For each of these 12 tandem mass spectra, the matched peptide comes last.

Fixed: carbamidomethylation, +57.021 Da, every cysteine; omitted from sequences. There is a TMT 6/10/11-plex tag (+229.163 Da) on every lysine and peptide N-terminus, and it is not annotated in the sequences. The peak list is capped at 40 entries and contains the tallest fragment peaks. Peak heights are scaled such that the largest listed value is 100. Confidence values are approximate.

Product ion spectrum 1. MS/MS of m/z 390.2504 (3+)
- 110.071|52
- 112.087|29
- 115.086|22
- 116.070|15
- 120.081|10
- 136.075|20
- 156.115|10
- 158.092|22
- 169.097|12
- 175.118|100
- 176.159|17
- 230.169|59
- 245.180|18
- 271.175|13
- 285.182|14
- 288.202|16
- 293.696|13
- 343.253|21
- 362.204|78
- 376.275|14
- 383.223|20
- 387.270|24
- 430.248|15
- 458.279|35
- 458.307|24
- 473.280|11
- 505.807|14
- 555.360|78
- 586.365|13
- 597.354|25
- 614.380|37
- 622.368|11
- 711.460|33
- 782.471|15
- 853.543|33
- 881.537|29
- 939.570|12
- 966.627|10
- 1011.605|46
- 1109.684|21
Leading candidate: LDRPAVLR
Probability: 99%
Calculated monoisotopic mass: 1167.7291 Da | Matched intensity: 59% | Cleavages seen: 7 of 7 | From protein: Allantoate amidinohydrolase (NEMVEDRAFT_v1g235970, A7SUH3) | Residues whose order the peaks leave open: none
Fragment ions: [(175.12, "y1"), (555.36, "y5"), (230.17, "intact tag"), (614.38, "b3"), (458.28, "b2"), (711.46, "y6"), (853.54, "a6"), (881.54, "b6"), (112.09, "imm(R-NH3)"), (597.35, "b3-NH3"), (387.27, "y3"), (458.31, "y4"), (158.09, "y1-NH3"), (343.25, "b1"), (383.22, "b5-NH3(2+)"), (288.20, "y2"), (782.47, "b5"), (271.18, "y2-NH3"), (169.10, "PA internal")]

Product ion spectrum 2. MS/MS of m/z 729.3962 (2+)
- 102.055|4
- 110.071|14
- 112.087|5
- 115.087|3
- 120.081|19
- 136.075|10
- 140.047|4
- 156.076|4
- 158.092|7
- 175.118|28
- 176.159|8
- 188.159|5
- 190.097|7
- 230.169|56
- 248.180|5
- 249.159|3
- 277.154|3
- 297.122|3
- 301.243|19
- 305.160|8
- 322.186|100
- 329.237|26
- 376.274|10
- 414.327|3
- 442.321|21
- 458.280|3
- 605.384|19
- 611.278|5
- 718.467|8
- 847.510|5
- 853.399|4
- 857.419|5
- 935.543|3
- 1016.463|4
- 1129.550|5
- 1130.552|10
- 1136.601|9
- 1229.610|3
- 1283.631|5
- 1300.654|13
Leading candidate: VLYIESSDFR
Probability: 99%
Calculated monoisotopic mass: 1456.7765 Da | Matched intensity: 78% | Cleavages seen: 7 of 9 | From protein: Probable glutamine--tRNA ligase (NEMVEDRAFT_v1g167786, A7S8N2) | Residues whose order the peaks leave open: S6-D8
Fragment ions: [(322.19, "y2"), (230.17, "intact tag"), (175.12, "y1"), (329.24, "b1"), (442.32, "b2"), (301.24, "a1"), (120.08, "imm(F)"), (605.38, "b3"), (136.08, "imm(Y)"), (1136.60, "b8"), (305.16, "y2-NH3"), (718.47, "b4"), (158.09, "y1-NH3"), (611.28, "y5"), (112.09, "imm(R-NH3)"), (847.51, "b5"), (1129.55, "y9"), (1016.46, "y8"), (102.06, "imm(E)"), (853.40, "y7"), (277.15, "LY internal"), (249.16, "LY-CO internal"), (414.33, "a2")]

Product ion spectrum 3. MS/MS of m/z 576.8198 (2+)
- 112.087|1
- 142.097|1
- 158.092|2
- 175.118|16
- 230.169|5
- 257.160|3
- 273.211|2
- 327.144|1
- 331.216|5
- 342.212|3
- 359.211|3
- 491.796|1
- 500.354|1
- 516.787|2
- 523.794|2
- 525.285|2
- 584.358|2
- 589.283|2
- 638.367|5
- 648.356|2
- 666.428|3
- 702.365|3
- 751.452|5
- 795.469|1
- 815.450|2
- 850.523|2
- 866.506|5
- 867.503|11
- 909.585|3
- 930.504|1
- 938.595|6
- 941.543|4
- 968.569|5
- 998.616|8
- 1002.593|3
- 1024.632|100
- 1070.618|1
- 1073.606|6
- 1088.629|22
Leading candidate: EM[+15.9949]M[+15.9949]IIVR
Probability: 90%
Calculated monoisotopic mass: 1151.6245 Da | Matched intensity: 17% | Cleavages seen: 3 of 6 | From protein: Uncharacterized protein (NEMVEDRAFT_v1g238064, A7RGF1) | Residues whose order the peaks leave open: I4-V6
Fragment ions: [(175.12, "y1"), (331.22, "a1"), (230.17, "intact tag"), (257.16, "y2-NH3"), (359.21, "b1"), (702.37, "b4-CH4SO"), (158.09, "y1-NH3"), (815.45, "b5-CH4SO"), (589.28, "b3-CH4SO"), (112.09, "imm(R-NH3)"), (500.35, "y4")]

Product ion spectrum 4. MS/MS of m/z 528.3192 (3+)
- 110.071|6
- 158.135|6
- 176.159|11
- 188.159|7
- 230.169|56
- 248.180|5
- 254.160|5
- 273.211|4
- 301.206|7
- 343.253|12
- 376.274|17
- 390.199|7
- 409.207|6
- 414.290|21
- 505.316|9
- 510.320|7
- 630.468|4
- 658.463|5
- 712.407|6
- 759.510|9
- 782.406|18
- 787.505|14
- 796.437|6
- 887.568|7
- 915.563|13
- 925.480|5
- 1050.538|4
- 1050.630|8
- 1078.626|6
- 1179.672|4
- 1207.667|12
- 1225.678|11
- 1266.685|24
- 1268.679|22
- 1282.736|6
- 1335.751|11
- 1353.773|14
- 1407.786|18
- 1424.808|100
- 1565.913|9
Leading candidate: AKEQYEK
Probability: 99%
Calculated monoisotopic mass: 1581.9335 Da | Matched intensity: 37% | Cleavages seen: 6 of 6 | From protein: Tropomyosin (NEMVEDRAFT_v1g237239, Q6S5G5) | Residues whose order the peaks leave open: none
Fragment ions: [(230.17, "intact tag"), (376.27, "y1"), (787.51, "b3"), (915.56, "b4"), (1207.67, "b6"), (505.32, "y2"), (759.51, "a3"), (1050.63, "a5"), (887.57, "a4"), (301.21, "b1"), (1282.74, "y6"), (796.44, "y4"), (1078.63, "b5"), (658.46, "b2"), (925.48, "y5"), (630.47, "a2"), (1179.67, "a6"), (273.21, "a1")]

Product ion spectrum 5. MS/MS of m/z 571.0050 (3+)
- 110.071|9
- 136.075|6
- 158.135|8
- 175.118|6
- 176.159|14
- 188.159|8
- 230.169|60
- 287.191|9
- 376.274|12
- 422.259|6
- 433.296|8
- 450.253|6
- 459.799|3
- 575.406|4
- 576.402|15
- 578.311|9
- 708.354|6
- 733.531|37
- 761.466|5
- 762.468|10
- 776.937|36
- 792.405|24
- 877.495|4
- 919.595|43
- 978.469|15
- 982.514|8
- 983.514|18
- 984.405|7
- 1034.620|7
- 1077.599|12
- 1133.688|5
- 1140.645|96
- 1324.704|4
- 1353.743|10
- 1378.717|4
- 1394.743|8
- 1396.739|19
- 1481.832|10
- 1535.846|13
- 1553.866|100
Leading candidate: GYQVDADKK
Probability: 99%
Calculated monoisotopic mass: 1709.9921 Da | Matched intensity: 35% | Cleavages seen: 7 of 8 | From protein: Uncharacterized protein (NEMVEDRAFT_v1g212, A7SBZ1) | Residues whose order the peaks leave open: A6-D7
Fragment ions: [(230.17, "intact tag"), (919.60, "y4"), (733.53, "y2"), (792.41, "b5"), (978.47, "b7"), (376.27, "y1"), (578.31, "b3"), (287.19, "b1"), (1034.62, "y5"), (136.08, "imm(Y)"), (450.25, "b2"), (422.26, "a2"), (1133.69, "y6")]

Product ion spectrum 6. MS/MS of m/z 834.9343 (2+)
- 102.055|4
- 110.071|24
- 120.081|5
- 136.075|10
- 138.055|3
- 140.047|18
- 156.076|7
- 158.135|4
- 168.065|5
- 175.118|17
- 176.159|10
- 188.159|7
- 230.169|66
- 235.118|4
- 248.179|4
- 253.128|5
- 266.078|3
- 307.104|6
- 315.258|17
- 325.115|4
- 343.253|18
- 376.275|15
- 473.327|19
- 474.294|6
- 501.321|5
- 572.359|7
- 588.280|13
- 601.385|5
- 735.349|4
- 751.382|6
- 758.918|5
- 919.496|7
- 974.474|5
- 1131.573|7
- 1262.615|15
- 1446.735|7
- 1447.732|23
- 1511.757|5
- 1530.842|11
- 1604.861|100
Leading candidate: IMM[+15.9949]ESNSPFIVR
Probability: 90%
Calculated monoisotopic mass: 1667.8578 Da | Matched intensity: 32% | Cleavages seen: 4 of 11 | From protein: cGMP-dependent protein kinase (NEMVEDRAFT_v1g244400, A7SCZ7) | Residues whose order the peaks leave open: M3-E4, S5-V11
Fragment ions: [(230.17, "intact tag"), (343.25, "b1"), (315.26, "a1"), (175.12, "y1"), (1262.62, "y11-CH4SO"), (919.50, "y8"), (1131.57, "y10-CH4SO"), (474.29, "b2"), (120.08, "imm(F)"), (102.06, "imm(E)")]

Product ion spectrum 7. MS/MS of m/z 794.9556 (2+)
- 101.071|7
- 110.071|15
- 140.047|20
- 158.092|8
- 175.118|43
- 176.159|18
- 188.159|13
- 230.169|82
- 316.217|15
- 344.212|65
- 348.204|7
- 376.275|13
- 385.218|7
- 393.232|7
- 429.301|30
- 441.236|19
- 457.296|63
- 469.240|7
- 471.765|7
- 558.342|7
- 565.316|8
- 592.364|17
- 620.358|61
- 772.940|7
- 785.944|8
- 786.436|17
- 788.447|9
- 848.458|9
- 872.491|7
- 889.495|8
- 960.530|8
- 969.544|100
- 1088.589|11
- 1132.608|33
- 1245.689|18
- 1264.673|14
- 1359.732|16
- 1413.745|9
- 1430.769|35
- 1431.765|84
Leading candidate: NLYPATAQVNIR
Probability: 99%
Calculated monoisotopic mass: 1587.8936 Da | Matched intensity: 67% | Cleavages seen: 9 of 11 | From protein: BIG2 domain-containing protein (NEMVEDRAFT_v1g243793, A7S9N9) | Residues whose order the peaks leave open: V9-I11
Fragment ions: [(969.54, "y9"), (230.17, "intact tag"), (344.21, "b1"), (457.30, "b2"), (620.36, "b3"), (175.12, "y1"), (1132.61, "y10"), (429.30, "a2"), (1245.69, "y11"), (786.44, "parent-NH3(2+)"), (592.36, "a3"), (316.22, "a1"), (1088.59, "b8"), (788.45, "b5"), (889.50, "b6"), (785.94, "parent-H2O(2+)"), (960.53, "b7"), (158.09, "y1-NH3"), (469.24, "PATAQ internal"), (872.49, "y8"), (385.22, "y3-NH3"), (101.07, "imm(Q)")]

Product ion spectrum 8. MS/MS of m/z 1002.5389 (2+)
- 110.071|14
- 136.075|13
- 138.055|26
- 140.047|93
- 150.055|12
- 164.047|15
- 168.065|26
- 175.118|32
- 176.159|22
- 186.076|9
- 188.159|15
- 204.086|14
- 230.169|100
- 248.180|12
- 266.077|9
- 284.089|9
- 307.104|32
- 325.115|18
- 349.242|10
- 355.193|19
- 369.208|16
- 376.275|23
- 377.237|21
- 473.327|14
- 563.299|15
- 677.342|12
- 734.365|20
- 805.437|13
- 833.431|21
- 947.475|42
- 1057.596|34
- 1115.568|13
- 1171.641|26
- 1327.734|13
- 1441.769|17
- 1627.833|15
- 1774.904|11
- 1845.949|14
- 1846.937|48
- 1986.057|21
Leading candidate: FGENGVNPALTTALQSR
Probability: 99%
Calculated monoisotopic mass: 2003.0639 Da | Matched intensity: 45% | Cleavages seen: 8 of 16 | From protein: Dystroglycan 1 (NEMVEDRAFT_v1g244701, A7SEJ5) | Residues whose order the peaks leave open: G2-E3, P8-A9, L10-S16
Fragment ions: [(230.17, "intact tag"), (947.48, "b7"), (1057.60, "y10"), (175.12, "y1"), (1171.64, "y11"), (833.43, "b6"), (377.24, "b1"), (734.37, "b5"), (1441.77, "y14"), (1627.83, "y16"), (563.30, "b3"), (1115.57, "b9"), (1327.73, "y13"), (805.44, "a6"), (677.34, "b4"), (349.24, "a1")]

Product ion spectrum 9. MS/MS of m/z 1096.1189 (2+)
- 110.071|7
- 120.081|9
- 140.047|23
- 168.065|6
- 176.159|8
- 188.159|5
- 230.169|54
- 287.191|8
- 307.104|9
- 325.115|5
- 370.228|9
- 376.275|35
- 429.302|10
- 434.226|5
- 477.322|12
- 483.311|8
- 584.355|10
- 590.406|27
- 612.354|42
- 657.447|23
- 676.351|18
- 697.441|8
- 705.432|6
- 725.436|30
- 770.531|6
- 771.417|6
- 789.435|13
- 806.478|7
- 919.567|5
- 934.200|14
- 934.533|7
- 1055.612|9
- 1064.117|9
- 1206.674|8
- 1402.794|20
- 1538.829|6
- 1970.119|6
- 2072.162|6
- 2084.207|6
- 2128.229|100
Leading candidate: GM[+15.9949]IELPVGTELTDLTK
Probability: 99%
Calculated monoisotopic mass: 2190.2223 Da | Matched intensity: 52% | Cleavages seen: 11 of 15 | From protein: non-specific serine/threonine protein kinase (NEMVEDRAFT_v1g12051, A7SXP0) | Residues whose order the peaks leave open: I3-E4, P6-V7, G8-E10
Fragment ions: [(230.17, "intact tag"), (612.35, "b4-CH4SO"), (376.28, "y1"), (725.44, "b5-CH4SO"), (590.41, "y3"), (1402.79, "y11"), (676.35, "b4"), (789.44, "b5"), (477.32, "y2"), (1064.12, "parent-CH4SO(2+)"), (370.23, "b2-CH4SO"), (483.31, "b3-CH4SO"), (1206.67, "y9"), (287.19, "b1"), (806.48, "y5"), (705.43, "y4"), (434.23, "b2"), (919.57, "y6")]

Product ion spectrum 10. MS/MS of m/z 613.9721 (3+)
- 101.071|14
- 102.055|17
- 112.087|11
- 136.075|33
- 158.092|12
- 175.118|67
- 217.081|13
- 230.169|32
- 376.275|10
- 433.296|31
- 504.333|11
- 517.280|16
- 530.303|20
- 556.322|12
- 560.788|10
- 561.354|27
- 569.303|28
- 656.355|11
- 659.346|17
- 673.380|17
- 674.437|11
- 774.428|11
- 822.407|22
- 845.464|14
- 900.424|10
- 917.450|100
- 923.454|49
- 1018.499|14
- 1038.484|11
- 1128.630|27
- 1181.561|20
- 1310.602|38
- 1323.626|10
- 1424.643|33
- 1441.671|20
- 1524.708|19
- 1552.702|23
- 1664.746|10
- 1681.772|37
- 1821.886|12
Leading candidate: ASEREDTYENQIR
Probability: 99%
Calculated monoisotopic mass: 1838.8962 Da | Matched intensity: 70% | Cleavages seen: 10 of 12 | From protein: Tropomyosin (NEMVEDRAFT_v1g237239, Q6S5G5) | Residues whose order the peaks leave open: A1-E3
Fragment ions: [(917.45, "b6"), (175.12, "y1"), (923.45, "y7"), (1310.60, "b9"), (1424.64, "b10"), (136.08, "imm(Y)"), (230.17, "intact tag"), (1552.70, "b11"), (822.41, "y6"), (530.30, "y4"), (1181.56, "b8"), (1524.71, "a11"), (673.38, "b4"), (102.06, "imm(E)"), (659.35, "y5"), (517.28, "b3"), (101.07, "imm(Q)"), (1018.50, "b7"), (217.08, "SE internal"), (158.09, "y1-NH3"), (1038.48, "y8"), (656.36, "b4-NH3"), (112.09, "imm(R-NH3)"), (900.42, "b6-NH3"), (1323.63, "y10")]

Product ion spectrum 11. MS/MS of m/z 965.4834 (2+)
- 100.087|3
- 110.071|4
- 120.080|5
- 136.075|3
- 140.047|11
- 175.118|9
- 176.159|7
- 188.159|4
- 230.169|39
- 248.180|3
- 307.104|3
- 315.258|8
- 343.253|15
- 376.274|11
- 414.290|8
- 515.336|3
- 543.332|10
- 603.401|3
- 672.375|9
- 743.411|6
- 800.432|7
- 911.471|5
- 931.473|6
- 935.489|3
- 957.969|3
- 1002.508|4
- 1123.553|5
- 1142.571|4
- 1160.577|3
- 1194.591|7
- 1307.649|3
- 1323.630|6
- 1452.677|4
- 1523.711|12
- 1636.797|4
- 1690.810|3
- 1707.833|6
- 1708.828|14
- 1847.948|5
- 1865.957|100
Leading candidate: LAEEAGMATGFITSM[+15.9949]R
Probability: 99%
Calculated monoisotopic mass: 1928.9539 Da | Matched intensity: 48% | Cleavages seen: 11 of 15 | From protein: alkaline phosphatase (NEMVEDRAFT_v1g162264, A7RSL3) | Residues whose order the peaks leave open: T9-G10, I12-M15
Fragment ions: [(230.17, "intact tag"), (343.25, "b1"), (1523.71, "y15-CH4SO"), (543.33, "b3"), (672.38, "b4"), (175.12, "y1"), (315.26, "a1"), (414.29, "b2"), (800.43, "b6"), (1194.59, "y12-CH4SO"), (931.47, "b7"), (1323.63, "y13-CH4SO"), (743.41, "b5"), (120.08, "imm(F)"), (1123.55, "y11-CH4SO"), (1452.68, "y14-CH4SO"), (1002.51, "b8"), (1142.57, "b10-H2O"), (1307.65, "b11"), (1160.58, "b10"), (515.34, "a3"), (935.49, "y9-CH4SO")]

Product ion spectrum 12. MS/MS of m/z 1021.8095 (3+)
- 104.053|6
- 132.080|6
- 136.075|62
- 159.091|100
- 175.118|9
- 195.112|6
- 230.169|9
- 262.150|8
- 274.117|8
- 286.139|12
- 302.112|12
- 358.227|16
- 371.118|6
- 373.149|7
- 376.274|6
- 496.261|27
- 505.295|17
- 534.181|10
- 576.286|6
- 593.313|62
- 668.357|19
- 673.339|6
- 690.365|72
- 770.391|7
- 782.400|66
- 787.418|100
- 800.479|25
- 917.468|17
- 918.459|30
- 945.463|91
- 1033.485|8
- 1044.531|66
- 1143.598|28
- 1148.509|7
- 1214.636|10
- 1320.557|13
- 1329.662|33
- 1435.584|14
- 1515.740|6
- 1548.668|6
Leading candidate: QFYNYVVADWLDGDDDMPPPPHSR
Probability: 99%
Calculated monoisotopic mass: 3062.4072 Da | Matched intensity: 95% | Cleavages seen: 21 of 23 | From protein: Mannosylglycerate hydrolase MGH1-like glycoside hydrolase domain-containing protein (NEMVEDRAFT_v1g208515, A7S8Q7) | Residues whose order the peaks leave open: G13-D14, P21-H22
Fragment ions: [(159.09, "imm(W)"), (787.42, "y7"), (945.46, "b5"), (690.37, "y6"), (782.40, "b4"), (1044.53, "b6"), (593.31, "y5"), (136.08, "imm(Y)"), (1329.66, "b9"), (918.46, "y8"), (1143.60, "b7"), (496.26, "y4"), (668.36, "b3"), (505.30, "b2"), (917.47, "a5"), (358.23, "b1"), (1435.58, "y13"), (1320.56, "y12"), (286.14, "VAD internal"), (302.11, "DW internal"), (1214.64, "b8"), (230.17, "intact tag"), (175.12, "y1"), (1033.49, "y9"), (262.15, "y2"), (274.12, "DW-CO internal"), (1148.51, "y10"), (373.15, "ADW internal"), (770.39, "y7-NH3"), (195.11, "PP internal"), (673.34, "y6-NH3"), (576.29, "y5-NH3"), (1515.74, "b10"), (1548.67, "y14"), (104.05, "imm(M)")]

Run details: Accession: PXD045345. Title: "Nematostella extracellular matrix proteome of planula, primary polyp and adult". The sample was prepared from Nematostella vectensis. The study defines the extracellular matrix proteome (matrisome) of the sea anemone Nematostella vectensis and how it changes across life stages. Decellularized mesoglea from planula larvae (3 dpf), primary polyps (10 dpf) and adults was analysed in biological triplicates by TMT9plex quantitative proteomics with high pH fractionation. For digestion, trypsin was used. Instrument of acquisition: Q Exactive.